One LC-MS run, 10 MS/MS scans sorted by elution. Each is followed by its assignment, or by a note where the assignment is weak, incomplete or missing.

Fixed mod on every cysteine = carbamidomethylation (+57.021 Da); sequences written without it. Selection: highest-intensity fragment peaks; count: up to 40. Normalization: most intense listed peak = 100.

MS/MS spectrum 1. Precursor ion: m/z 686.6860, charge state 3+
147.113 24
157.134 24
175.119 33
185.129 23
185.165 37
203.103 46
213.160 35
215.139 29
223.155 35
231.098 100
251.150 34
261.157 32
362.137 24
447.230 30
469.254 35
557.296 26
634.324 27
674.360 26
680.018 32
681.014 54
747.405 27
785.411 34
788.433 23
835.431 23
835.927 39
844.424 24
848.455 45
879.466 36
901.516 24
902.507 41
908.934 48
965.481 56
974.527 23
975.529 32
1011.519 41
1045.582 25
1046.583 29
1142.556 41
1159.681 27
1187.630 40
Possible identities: {"KLEADINELEIALDHANK and a sodium ion in place of a proton (+21.982 Da), position not fixed by the fragments": 0.40}
Observed mass: 2057.036 Da
Marked peaks: y17²⁺ (965.481), p-NH3³⁺ (681.014), y16²⁺ (908.934), y4 (469.254), y2 (261.157), b5 (557.296), y15²⁺ (844.424), y1 (147.113)

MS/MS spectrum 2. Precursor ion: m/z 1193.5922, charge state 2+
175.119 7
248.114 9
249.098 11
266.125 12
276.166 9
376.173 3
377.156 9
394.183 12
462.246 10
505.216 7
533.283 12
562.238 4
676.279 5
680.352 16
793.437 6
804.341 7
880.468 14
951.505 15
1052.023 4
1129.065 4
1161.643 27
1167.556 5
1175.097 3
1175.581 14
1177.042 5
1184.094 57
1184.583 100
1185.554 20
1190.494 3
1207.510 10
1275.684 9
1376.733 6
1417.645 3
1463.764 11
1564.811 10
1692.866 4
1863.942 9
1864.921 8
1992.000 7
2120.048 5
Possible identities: {"QHQQGNQTSTNPIASIFAWTR as its M+1 isotope": 0.99}
Monoisotopic mass: 2384.1622 Da
Protein's organism: Psylliodes chrysocephalus
Observed mass: 2385.170 Da (M+1 peak)
Marked peaks: p-NH3²⁺ (1184.583), p-H2O²⁺ (1184.094), y10 (1161.643), y5 (680.352), y8 (951.505), y7 (880.468), y4 (533.283), b3 (394.183), b2 (266.125), y13 (1463.764), b2-NH3 (249.098), y3 (462.246), b11-NH3 (1207.510), y14 (1564.811), y17 (1863.942), b3-NH3 (377.156), y2 (276.166), y11 (1275.684), b2-H2O (248.114), b4-NH3 (505.216), b7-NH3 (804.341), y1 (175.119), y18 (1992.000), y12 (1376.733), y6 (793.437), b6-NH3 (676.279), y19 (2120.048), y15 (1692.866), y19-NH3²⁺ (1052.023), y20²⁺ (1129.065), b5-NH3 (562.238), b13-NH3 (1417.645), b3-H2O (376.173)

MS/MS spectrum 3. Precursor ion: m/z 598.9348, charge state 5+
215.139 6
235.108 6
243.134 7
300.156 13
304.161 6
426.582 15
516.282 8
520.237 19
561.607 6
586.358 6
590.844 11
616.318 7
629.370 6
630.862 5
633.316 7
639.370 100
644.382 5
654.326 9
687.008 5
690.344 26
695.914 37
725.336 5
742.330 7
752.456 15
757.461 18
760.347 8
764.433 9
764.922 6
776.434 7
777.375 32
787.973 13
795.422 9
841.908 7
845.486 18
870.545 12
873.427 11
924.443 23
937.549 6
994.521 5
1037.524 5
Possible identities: {"EGKGEGTTLIEALDAILPPSRPTEKPLR as its M+2 isotope": 0.90}
Monoisotopic mass: 2987.6291 Da
Protein's organism: Psylliodes chrysocephalus
Observed mass: 2989.638 Da (M+2 peak)
Marked peaks: y11²⁺ (639.370), y12²⁺ (695.914), y15²⁺ (845.486), y13²⁺ (752.456), y11³⁺ (426.582), internal-ALD (300.156), y14²⁺ (787.973), b9 (873.427), y10²⁺ (590.844), b8 (760.347), internal-IE (243.134), internal-TL (215.139), y17²⁺ (937.549), y11-NH3²⁺ (630.862)

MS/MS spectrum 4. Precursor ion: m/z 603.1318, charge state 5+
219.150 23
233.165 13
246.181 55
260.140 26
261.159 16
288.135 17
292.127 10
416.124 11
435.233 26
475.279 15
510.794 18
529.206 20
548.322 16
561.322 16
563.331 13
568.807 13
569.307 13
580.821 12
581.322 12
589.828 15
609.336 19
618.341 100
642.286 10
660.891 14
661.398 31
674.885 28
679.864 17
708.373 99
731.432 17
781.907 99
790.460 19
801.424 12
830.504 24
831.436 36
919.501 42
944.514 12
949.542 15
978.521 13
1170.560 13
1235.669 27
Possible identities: {"KATLHDIAVATGGIVFGDDANIVKLEDVK as its M+2 isotope": 0.90}
Monoisotopic mass: 3008.6183 Da
Protein's organism: Psylliodes chrysocephalus
Observed mass: 3010.623 Da (M+2 peak)
Marked peaks: b13²⁺ (618.341), y13²⁺ (708.373), y14²⁺ (781.907), y2 (246.181), y15²⁺ (831.436), b14²⁺ (674.885), b13 (1235.669), y7 (830.504), b13-H2O²⁺ (609.336), b10²⁺ (510.794), y12²⁺ (679.864), y6 (731.432), b11²⁺ (561.322), b9 (949.542), b9²⁺ (475.279), b12²⁺ (589.828), b12-NH3²⁺ (581.322), b12-H2O²⁺ (580.821)

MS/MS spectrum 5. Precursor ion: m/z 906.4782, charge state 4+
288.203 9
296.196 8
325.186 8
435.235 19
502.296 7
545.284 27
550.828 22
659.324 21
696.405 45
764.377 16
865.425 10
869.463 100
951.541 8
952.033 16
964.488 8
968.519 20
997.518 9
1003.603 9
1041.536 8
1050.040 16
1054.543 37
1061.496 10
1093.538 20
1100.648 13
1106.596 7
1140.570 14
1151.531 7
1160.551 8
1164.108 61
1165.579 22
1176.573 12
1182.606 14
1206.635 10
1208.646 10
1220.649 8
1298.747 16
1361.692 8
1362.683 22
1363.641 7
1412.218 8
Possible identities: {"VFNGSGKPIDKGPPILAEDYLDIQGQPINPWSR as its M+1 isotope": 0.90}
Monoisotopic mass: 3620.8627 Da
Protein's organism: Psylliodes chrysocephalus
Observed mass: 3621.884 Da (M+1 peak)
Marked peaks: y7 (869.463), b22²⁺ (1164.108), y9 (1054.543), y4 (545.284), y10-NH3 (1165.579), y5 (659.324), b19²⁺ (968.519), y7²⁺ (435.235), b20²⁺ (1050.040), y10 (1182.606), y8 (997.518), b20-NH3²⁺ (1041.536), y24²⁺ (1361.692), b23²⁺ (1220.649), internal-PIN (325.186), b21²⁺ (1106.596)

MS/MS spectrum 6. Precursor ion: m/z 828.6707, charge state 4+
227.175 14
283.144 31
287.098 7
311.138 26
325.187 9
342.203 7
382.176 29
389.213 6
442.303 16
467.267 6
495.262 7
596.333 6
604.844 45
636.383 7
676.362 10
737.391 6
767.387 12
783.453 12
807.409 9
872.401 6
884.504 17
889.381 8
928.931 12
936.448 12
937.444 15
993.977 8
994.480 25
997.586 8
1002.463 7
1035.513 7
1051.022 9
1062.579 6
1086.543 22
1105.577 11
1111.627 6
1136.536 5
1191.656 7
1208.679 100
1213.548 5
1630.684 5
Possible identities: {"LLDNGADYLHLDVMDGNFVPNLTFGHPVVK as its M+1 isotope": 0.90}
Monoisotopic mass: 3309.6492 Da
Protein's organism: Psylliodes chrysocephalus
Observed mass: 3310.654 Da (M+1 peak)
Marked peaks: y11 (1208.679), y11²⁺ (604.844), y8 (884.504), y4 (442.303), b2 (227.175), b17²⁺ (928.931), y7 (783.453), internal-PNL (325.187), y9 (997.586), b3 (342.203), internal-DNG (287.098), b18²⁺ (1002.463), y11-NH3 (1191.656), y6 (636.383), y10 (1111.627), y11-NH3²⁺ (596.333)

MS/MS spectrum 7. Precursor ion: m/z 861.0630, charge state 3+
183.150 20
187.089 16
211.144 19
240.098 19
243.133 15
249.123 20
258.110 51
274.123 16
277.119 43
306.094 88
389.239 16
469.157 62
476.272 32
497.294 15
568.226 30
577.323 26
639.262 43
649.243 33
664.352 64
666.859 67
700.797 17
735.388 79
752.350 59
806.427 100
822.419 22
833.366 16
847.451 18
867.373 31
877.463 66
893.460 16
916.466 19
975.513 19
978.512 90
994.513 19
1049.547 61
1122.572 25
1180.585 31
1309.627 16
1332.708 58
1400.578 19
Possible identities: {"LCYVALDFEQEM[+15.9949]ATAASSTSLEK as its M+1 isotope": 0.50, "LCYVALDFEQ[+0.9840]EM[+15.9949]ATAASSTSLEK": 0.35}
Protein's organism: Psylliodes chrysocephalus
Observed mass: 2580.167 Da (M+1 peak)
Marked peaks, assuming the first: y6 (664.352), y4 (476.272), y5 (577.323), y8 (822.419), y10 (994.513), y3 (389.239), y9 (893.460), b2 (274.123)

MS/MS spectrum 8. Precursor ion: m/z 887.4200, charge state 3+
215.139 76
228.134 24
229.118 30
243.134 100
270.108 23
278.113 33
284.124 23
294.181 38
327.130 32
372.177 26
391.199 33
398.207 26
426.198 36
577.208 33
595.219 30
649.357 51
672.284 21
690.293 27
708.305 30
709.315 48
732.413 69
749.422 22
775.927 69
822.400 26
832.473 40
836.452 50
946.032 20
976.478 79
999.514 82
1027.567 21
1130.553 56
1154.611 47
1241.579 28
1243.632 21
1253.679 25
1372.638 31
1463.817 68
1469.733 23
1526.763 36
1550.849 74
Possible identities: {"TTCTMIPGDGVGPELMYSVQEVFK as its M+1 isotope": 0.90}
Monoisotopic mass: 2658.2379 Da
Protein's organism: Psylliodes chrysocephalus
Observed mass: 2659.238 Da (M+1 peak)
Marked peaks: y8 (999.514), y18²⁺ (976.478), y9 (1130.553), y7 (836.452), y2 (294.181), internal-PGDGV (426.198), y13 (1526.763), b5-H2O (577.208), internal-PGDG (327.130), b5 (595.219), b6 (708.305), b6-H2O (690.293), internal-GPE (284.124), internal-PGD (270.108), y12 (1469.733), y6 (749.422), y10 (1243.632)

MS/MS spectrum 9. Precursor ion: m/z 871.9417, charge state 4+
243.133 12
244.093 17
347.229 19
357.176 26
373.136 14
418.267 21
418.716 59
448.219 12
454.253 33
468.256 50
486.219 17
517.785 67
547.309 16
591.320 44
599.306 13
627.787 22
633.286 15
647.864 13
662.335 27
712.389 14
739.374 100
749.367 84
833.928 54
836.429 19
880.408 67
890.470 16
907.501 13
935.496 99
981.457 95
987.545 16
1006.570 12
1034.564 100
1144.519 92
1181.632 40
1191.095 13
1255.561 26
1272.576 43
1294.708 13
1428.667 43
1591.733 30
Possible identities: {"AAIRDPDPVVFLENELLYGVQYTMSDEALSK as its M+1 isotope": 0.99}
Monoisotopic mass: 3482.7279 Da
Protein's organism: Psylliodes chrysocephalus
Observed mass: 3483.738 Da (M+1 peak)
Marked peaks: b7 (739.374), b10 (1034.564), b9 (935.496), y9 (981.457), y10 (1144.519), y7 (749.367), y8 (880.408), b10²⁺ (517.785), b8²⁺ (418.716), b15²⁺ (833.928), b9²⁺ (468.256), b11²⁺ (591.320), y13 (1428.667), y11 (1272.576), b11 (1181.632), y14 (1591.733), y6 (662.335), y11-NH3 (1255.561), internal-LEN (357.176), y11-H2O²⁺ (627.787), y4 (418.267), b8 (836.429), y3 (347.229), internal-EN (244.093), internal-LENE (486.219), y5 (547.309), b16²⁺ (890.470), internal-ENE (373.136), b13²⁺ (712.389), b12²⁺ (647.864), b12 (1294.708), a9 (907.501), internal-YGVQ (448.219), a10 (1006.570), internal-LE (243.133)

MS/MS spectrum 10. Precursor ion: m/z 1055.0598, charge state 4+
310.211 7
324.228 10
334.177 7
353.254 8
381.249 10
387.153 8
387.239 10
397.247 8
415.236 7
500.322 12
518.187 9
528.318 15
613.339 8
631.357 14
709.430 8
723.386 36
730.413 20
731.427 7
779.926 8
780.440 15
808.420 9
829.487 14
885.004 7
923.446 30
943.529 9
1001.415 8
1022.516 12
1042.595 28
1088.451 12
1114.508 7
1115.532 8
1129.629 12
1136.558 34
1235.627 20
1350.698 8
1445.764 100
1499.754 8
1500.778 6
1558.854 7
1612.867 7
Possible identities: {"YVAPTVVVNVSPTDGIMQEEIFGPILPIVNVDNAYEAIK as its M+2 isotope": 0.90}
Monoisotopic mass: 4214.1861 Da
Protein's organism: Psylliodes chrysocephalus
Observed mass: 4216.210 Da (M+2 peak)
Marked peaks: y13 (1445.764), y13²⁺ (723.386), y10 (1136.558), y8 (923.446), b10 (1042.595), y11 (1235.627), b7 (730.413), b8 (829.487), y9 (1022.516), b11 (1129.629), internal-PIL (324.228), internal-GPIL (381.249), b9 (943.529), y7 (808.420), internal-PTVV (397.247), internal-QEE (387.153), y14²⁺ (779.926), b6-H2O (613.339), y16²⁺ (885.004), y14 (1558.854), internal-IFGP (415.236), b3 (334.177), b16 (1612.867), internal-PIV (310.211)

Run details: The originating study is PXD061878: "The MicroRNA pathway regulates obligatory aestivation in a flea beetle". The sample analysed here came from Psylliodes chrysocephalus. Digestion was done with trypsin. MS instrument: Q Exactive | fragmentation: HCD.